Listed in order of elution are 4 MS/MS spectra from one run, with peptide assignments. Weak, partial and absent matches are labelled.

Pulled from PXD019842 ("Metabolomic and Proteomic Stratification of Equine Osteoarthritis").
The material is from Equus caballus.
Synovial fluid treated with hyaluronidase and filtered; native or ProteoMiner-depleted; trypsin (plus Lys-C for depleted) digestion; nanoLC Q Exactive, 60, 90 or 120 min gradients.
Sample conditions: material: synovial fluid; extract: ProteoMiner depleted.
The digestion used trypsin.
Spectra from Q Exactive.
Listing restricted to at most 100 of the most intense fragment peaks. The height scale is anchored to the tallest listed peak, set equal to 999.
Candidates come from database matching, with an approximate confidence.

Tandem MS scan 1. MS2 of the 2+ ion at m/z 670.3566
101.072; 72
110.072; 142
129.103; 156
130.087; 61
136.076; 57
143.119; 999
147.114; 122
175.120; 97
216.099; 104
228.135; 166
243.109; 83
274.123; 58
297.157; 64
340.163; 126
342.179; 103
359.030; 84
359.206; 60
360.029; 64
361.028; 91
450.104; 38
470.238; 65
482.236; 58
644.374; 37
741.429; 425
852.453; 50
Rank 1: [Carbamidomethyl]-LGNQEPGGQAALK, probability 70%; else none of these, probability 30%
Annotation: 147.11 y1; 644.37 y7; 741.43 y8; 228.14 b2; 342.18 b3; 470.24 b4; 129.10 y1-H2O; 130.09 y1-NH3; 852.45 y9-H2O; 143.12 a1; 243.11 internal NQ; 340.16 internal PGGQ; 482.24 internal PGGQAA; 101.07 Imm-Q

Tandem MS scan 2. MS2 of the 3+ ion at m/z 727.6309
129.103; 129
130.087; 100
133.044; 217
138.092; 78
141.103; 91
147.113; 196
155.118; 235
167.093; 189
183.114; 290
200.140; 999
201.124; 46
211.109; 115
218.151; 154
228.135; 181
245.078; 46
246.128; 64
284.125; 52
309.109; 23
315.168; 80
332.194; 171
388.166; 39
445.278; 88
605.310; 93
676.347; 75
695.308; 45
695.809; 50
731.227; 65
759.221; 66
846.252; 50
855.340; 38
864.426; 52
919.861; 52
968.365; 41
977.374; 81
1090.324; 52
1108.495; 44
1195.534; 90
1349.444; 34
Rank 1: NLDEC[Carbamidomethyl]C[Carbamidomethyl]H[Carbamidomethyl]SEDSTAC[Carbamidomethyl]LNAK, probability 85%; else none of these, probability 15%
Mods: carbamidomethylation on C5, carbamidomethylation on C6, carbamidomethylation on H7 and carbamidomethylation on C14
Protein: Vitamin D-binding protein (GC, F6T0P6)
Protein's organism: Equus caballus
Order not shown by the fragments: N1-L2, E9-D10, S11-T12
Annotation: 147.11 y1; 218.15 y2; 332.19 y3; 445.28 y4; 605.31 y5; 676.35 y6; 864.43 y8; 1108.50 y10; 1195.53 y11; 695.31 y12^2+; 855.34 y14^2+; 919.86 y15^2+; 977.37 y16^2+; 228.14 b2; 129.10 y1-H2O; 130.09 y1-NH3; 201.12 y2-NH3; 968.37 y16-H2O^2+; 211.11 b2-NH3; 200.14 a2; 315.17 a3; 245.08 internal DE; 388.17 internal C[Carbamidomethyl]LN; 133.04 Imm-C(cam); 695.81 y12^2+ M+1

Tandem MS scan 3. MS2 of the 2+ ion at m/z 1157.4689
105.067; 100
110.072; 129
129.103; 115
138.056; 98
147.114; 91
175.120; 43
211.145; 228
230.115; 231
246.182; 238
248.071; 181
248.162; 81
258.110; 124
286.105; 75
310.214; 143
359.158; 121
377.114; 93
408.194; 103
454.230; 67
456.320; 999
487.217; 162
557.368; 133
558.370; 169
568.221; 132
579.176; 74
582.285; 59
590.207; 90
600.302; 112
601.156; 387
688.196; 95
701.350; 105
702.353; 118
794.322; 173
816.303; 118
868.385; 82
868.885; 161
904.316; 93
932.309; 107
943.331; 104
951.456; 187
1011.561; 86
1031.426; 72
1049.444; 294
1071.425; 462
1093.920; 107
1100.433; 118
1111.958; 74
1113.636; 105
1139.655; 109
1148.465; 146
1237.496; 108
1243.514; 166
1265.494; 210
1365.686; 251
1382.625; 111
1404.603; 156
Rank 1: SC[Carbamidomethyl]ESDSPFPVHPGTPEC[Carbamidomethyl]C[Carbamidomethyl]TK, carrying a sodium ion in place of a proton (+21.982 Da) at an undetermined site, probability 90%
Protein: Vitamin D-binding protein (GC, F6T0P6)
Protein's organism: Equus caballus
Annotation: 147.11 y1; 248.16 y2; 408.19 y3; 568.22 y4; 794.32 y6; 1049.44 y9; 1382.63 y12; 248.07 b2; 377.11 b3; 601.16 b5; 932.31 b8; 1265.49 b11; 129.10 y1-H2O; 1031.43 y9-H2O; 904.32 a8; 1237.50 a11; 1148.47 precursor-H2O^2+; 110.07 Imm-H

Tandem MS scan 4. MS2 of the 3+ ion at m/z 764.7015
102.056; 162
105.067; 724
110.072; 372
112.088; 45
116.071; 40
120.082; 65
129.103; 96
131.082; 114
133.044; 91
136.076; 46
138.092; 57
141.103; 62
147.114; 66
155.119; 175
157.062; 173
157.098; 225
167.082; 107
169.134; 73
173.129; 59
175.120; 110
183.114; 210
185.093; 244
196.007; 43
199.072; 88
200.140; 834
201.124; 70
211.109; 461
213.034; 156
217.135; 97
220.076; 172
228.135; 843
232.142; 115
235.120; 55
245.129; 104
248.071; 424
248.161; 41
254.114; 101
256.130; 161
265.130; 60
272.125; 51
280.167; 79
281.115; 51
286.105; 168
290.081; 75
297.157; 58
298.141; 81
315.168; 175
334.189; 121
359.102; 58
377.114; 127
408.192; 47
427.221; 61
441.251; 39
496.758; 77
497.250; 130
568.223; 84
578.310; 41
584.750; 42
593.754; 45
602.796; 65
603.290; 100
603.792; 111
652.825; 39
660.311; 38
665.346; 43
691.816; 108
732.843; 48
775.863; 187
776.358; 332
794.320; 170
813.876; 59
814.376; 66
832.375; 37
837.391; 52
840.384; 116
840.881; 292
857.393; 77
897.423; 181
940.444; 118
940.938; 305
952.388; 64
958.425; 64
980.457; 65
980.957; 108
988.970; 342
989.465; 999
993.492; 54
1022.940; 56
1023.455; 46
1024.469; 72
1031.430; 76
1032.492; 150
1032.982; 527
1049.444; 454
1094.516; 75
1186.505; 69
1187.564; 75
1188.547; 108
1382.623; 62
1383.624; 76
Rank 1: NLSPSLESC[Carbamidomethyl]VPDRGQQYQ[Deamidated]GR, probability 40%; else NLSPSLESC[Carbamidomethyl]VPDRGQQ[Deamidated]YQGR, probability 30%; else NLSPSLESC[Carbamidomethyl]VPDRGQ[Deamidated]QYQGR, probability 25%
Protein: Prothrombin (F2, F7BFJ1)
Protein's organism: Equus caballus
Annotation under the best match: 175.12 y1; 232.14 y2; 837.39 y7; 993.49 y8; 497.25 y8^2+; 603.29 y10^2+; 652.83 y11^2+; 732.84 y12^2+; 776.36 y13^2+; 840.88 y14^2+; 897.42 y15^2+; 940.94 y16^2+; 989.47 y17^2+; 1032.98 y18^2+; 228.14 b2; 315.17 b3; 254.11 y4-NH3^2+; 1187.56 y10-H2O; 1188.55 y10-NH3; 980.46 y17-H2O^2+; 980.96 y17-NH3^2+; 1024.47 y18-NH3^2+; 211.11 b2-NH3; 297.16 b3-H2O; 298.14 b3-NH3; 200.14 a2; 157.10 internal SP-CO; 167.08 internal SP-H2O; 173.13 internal LS-CO; 183.11 internal LS-H2O; 185.09 internal SP; 201.12 internal LS; 220.08 internal SC[Carbamidomethyl]-CO; 248.07 internal SC[Carbamidomethyl]; 272.13 internal SPS; 359.10 internal ESC[Carbamidomethyl]-H2O; 377.11 internal ESC[Carbamidomethyl]; 427.22 internal PSLE; 102.06 Imm-E; 112.09 Imm-R-NH3; 133.04 Imm-C(cam); 136.08 Imm-Y; 603.79 y10^2+ M+1